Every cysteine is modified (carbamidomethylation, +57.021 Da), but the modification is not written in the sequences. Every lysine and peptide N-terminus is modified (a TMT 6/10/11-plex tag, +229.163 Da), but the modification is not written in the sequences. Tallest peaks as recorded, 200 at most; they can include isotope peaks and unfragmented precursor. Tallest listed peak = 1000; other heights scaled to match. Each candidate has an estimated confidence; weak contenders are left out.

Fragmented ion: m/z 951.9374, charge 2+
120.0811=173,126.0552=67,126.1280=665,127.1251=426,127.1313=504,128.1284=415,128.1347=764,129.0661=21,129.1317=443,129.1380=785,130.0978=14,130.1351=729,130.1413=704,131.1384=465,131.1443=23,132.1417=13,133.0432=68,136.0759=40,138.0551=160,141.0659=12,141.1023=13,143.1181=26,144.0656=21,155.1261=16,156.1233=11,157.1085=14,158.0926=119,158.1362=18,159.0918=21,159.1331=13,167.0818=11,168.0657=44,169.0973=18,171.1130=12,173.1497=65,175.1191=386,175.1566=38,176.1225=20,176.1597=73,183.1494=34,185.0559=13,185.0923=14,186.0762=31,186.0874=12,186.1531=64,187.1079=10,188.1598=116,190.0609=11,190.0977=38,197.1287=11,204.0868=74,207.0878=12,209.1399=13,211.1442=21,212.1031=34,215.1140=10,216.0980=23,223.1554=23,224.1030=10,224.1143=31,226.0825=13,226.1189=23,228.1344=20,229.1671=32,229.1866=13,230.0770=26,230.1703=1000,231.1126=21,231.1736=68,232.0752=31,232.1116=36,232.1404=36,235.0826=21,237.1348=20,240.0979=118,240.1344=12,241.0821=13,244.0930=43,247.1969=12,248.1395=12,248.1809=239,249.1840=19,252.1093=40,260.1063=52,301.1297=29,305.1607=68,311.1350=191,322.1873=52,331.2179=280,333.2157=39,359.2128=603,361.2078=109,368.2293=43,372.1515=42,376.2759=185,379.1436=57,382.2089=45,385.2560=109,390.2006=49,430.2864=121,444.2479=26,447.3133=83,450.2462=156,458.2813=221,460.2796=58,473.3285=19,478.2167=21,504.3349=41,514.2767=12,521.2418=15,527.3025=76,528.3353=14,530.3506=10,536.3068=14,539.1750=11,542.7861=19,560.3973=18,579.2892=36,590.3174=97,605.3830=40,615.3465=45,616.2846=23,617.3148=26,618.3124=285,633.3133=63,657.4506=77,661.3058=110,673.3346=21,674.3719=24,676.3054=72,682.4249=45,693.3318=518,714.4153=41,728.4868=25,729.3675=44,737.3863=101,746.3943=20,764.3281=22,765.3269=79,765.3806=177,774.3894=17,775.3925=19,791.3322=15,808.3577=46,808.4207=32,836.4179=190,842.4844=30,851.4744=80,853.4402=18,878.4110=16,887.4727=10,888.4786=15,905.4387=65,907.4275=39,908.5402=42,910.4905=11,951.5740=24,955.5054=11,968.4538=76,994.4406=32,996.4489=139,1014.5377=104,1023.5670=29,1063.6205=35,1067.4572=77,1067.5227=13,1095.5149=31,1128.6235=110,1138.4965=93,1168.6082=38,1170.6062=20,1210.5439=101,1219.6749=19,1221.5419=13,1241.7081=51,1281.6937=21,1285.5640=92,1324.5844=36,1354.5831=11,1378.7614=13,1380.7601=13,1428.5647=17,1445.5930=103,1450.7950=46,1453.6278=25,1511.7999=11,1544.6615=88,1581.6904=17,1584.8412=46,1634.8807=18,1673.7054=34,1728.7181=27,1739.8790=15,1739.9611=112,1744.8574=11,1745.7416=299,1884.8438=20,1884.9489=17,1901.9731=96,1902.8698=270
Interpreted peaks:
175.1191  y(1) +R
322.1873  y(2) +F
450.2462  y(3) +Q
579.2892  y(4) +E
693.3318  y(5) +N
808.3577  y(6) +D
907.4275  y(7) +V
1067.4572  y(8) +C
1138.4965  y(9) +A
1285.5640  y(10) +F
1445.5930  y(11) +C
1544.6615  y(12) +V
359.2128  b(1) +E
458.2813  b(2) +V
618.3124  b(3) +C
765.3806  b(4) +F
836.4179  b(5) +A
996.4489  b(6) +C
1095.5149  b(7) +V
1210.5439  b(8) +D
1324.5844  b(9) +N
1453.6278  b(10) +E
1581.6904  b(11) +Q
157.1085  y(1)-H2O
158.0926  y(1)-NH3
305.1607  y(2)-NH3
676.3054  y(5)-NH3
791.3322  y(6)-NH3
1428.5647  y(11)-NH3
764.3281  y(12)-NH3²⁺
331.2179  a(1)
430.2864  a(2)
590.3174  a(3)
737.3863  a(4)
808.4207  a(5)
968.4538  a(6)
1067.5227  a(7)
1902.8698  precursor
216.0980  int NE-CO
226.0825  int NE-H2O
230.0770  int DN
232.0752  int AC
232.1116  int VC-CO
244.0930  int NE
260.1063  int VC
372.1515  int NEQ
379.1436  int CFA
539.1750  int CFAC
120.0811  imm. F
133.0432  imm. C(cam)
230.1703  cleaved tag
126.1280  reporter ion
127.1251  reporter ion
127.1313  reporter ion
128.1284  reporter ion
128.1347  reporter ion
129.1317  reporter ion
129.1380  reporter ion
130.1351  reporter ion
130.1413  reporter ion
131.1384  reporter ion
131.1443  reporter ion
132.1417  reporter ion isotope
176.1225  y(1) isotope
231.1736  cleaved tag isotope
Sequences that fit:
  EVCFACVDNEQFR, probability 0.99
Formula: C78[13C]4H124N21[15N]O26S2; Cleavages seen: 12 of 12; Measured neutral mass: 1901.860 Da; Order not shown by the fragments: none

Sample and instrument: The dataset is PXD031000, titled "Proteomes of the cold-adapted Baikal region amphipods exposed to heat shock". Experimental condition: organism: Eulimnogammarus cyaneus; material: whole body; mixed conditions: heat shock (24.6 °C, 24 h), control 6 °C before and after exposition, pooled reference. Digestion protease: trypsin. Which instrument? Q Exactive. The software merged each recognised isotope cluster into one peak at charge 1.